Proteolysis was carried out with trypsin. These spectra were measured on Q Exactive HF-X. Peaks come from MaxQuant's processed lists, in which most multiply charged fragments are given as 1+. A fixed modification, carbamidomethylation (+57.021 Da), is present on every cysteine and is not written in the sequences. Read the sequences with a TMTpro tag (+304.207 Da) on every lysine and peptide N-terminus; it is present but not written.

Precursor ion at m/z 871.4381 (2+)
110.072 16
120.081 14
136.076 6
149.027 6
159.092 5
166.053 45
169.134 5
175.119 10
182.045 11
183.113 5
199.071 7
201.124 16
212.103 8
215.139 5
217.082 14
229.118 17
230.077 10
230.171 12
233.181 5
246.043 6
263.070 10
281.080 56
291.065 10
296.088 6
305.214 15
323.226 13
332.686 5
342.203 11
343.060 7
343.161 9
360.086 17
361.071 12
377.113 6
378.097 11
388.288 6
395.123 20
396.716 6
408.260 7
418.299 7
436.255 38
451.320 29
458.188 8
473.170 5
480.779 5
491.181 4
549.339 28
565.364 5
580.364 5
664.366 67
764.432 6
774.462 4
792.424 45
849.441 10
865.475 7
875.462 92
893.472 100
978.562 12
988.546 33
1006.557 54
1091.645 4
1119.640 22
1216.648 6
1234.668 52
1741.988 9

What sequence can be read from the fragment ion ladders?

Precursor m/z 871.4381, charge 2+, neutral mass 1740.862 Da.

Series: y; read from: C-terminus; start: water plus a proton (19.018):
y1 166.053: +147.035 = M(+15.99)
y2 281.080: +115.027 = D
y3 395.123: +114.043 = N
Last y ion to MH+: 1346.75 = a gap, left open

Reading the b ions from the N-terminus, with a proton (1.007) as the start:
b1 436.255: +435.248 = M with the terminal +304.21
b2 549.339: +113.084 = L/I
b3 664.366: +115.027 = D
b4 792.424: +128.058 = Q
b5 893.472: +101.048 = T
b6 1006.557: +113.085 = L/I
b7 1119.640: +113.083 = L/I
b8 1234.668: +115.028 = D

Given the precursor mass, the b ion at 1234.668 and the y ion at 395.123 break bonds that are 113.09 apart: L/I

Calculated mass 1740.860 Da; matched peptide MLDQTLLDLNDM(ox). The masses do not tell L from I, so that choice is not read from the ladders.

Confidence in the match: 99%
Fragment annotation: 893.472: b5, 875.462: b5-18, 664.366: b3, 281.080: y2, 1006.557: b6, 1234.668: b8, 792.424: b4, 166.053: y1, 436.255: b1, 988.546: b6-18, 549.339: b2, 1119.640: b7, 395.123: y3, 229.118: internal LD, 201.124: internal LD-28, 305.214: tag ion, 217.082: y2-64, 978.562: a6, 378.097: y3-17, 342.203: internal LLD, 230.077: internal ND, 263.070: y2-18, 343.161: internal DLN, 458.188: internal DLND, 865.475: a5, 408.260: a1, 764.432: a4, 377.113: y3-18, 1216.648: b8-18, 215.139: internal TL, 1091.645: a7, 491.181: y4-17